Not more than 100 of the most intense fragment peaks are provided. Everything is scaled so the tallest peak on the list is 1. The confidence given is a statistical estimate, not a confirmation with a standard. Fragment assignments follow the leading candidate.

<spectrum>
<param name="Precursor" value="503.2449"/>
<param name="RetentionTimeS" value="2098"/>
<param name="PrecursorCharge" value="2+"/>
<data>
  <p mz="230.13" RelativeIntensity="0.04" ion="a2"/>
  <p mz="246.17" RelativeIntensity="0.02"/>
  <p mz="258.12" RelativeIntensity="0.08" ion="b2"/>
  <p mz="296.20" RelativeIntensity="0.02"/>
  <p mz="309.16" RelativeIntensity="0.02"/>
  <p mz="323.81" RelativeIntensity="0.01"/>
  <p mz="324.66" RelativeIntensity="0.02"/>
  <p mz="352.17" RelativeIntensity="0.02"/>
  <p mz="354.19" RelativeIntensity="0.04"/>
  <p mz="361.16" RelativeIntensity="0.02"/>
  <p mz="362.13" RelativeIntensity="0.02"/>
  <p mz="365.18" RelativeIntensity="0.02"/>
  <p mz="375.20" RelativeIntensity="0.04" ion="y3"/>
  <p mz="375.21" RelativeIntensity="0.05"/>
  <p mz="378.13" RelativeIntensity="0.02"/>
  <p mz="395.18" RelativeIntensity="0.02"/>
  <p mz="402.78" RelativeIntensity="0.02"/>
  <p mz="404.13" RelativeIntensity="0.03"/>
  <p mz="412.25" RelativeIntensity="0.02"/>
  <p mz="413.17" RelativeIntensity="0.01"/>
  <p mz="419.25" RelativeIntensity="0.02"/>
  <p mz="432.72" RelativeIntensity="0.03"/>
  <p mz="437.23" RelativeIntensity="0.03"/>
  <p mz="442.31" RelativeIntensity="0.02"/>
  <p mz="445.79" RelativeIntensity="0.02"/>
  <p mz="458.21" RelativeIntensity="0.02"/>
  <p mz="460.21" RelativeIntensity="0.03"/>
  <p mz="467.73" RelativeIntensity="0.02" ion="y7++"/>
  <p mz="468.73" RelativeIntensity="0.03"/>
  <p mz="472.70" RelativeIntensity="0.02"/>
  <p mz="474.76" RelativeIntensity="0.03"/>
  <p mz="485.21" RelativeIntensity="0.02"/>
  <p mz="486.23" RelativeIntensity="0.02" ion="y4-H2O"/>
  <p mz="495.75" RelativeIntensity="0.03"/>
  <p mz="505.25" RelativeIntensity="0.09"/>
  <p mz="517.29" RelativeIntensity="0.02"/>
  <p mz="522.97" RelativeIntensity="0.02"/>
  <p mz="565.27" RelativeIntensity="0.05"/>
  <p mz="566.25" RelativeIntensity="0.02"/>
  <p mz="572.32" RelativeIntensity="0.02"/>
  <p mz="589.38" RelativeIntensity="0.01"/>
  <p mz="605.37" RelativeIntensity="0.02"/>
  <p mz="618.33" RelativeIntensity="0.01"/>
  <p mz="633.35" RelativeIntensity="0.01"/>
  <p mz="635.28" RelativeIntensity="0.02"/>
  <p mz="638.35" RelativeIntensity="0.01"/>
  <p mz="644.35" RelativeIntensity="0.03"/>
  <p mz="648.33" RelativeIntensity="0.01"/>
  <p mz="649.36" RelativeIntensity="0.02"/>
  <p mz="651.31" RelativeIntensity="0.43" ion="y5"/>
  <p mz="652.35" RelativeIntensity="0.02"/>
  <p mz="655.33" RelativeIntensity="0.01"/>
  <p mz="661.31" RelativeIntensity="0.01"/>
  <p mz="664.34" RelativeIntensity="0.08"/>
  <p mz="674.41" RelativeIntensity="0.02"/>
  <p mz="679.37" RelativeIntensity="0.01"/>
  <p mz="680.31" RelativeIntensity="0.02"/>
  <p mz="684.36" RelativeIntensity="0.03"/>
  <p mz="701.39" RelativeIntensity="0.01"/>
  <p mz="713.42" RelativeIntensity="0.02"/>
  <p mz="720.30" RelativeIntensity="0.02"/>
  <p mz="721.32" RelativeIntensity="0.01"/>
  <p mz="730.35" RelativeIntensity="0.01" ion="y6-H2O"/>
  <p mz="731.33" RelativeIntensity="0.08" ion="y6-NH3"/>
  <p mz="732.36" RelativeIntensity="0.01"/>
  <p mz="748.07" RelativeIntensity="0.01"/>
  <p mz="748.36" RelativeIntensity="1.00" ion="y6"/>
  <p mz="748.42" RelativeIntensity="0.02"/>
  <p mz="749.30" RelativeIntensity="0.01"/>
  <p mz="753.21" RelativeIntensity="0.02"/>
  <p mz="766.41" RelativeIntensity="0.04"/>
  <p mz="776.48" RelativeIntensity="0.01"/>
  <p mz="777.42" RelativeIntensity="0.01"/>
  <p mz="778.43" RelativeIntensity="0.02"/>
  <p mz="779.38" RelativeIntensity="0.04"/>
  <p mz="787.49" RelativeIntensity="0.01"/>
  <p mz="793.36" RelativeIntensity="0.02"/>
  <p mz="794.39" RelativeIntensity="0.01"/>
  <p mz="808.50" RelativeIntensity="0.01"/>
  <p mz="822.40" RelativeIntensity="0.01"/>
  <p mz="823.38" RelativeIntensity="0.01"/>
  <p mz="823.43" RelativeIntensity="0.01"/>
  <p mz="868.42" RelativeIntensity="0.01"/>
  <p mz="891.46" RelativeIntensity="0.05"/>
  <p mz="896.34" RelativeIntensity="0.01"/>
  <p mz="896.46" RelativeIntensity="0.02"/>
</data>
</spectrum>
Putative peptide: AWPFEEAR
Confidence in the match: fairly high
Not ruled out: none
Mods: none | Formula: C47H64N12O13 | Error: +3.6 ppm | Share of listed intensity explained: 51% | Cleavages seen: 4 of 7 | Protein's organism: Brucella abortus | Observed mass: 1004.475 Da

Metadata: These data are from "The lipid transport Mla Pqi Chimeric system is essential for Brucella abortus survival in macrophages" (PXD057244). Sample from Brucella abortus. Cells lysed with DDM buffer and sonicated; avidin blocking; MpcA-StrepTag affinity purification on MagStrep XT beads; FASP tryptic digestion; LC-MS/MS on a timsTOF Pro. Proteins were proteolysed with trypsin. Data were collected on timsTOF Pro.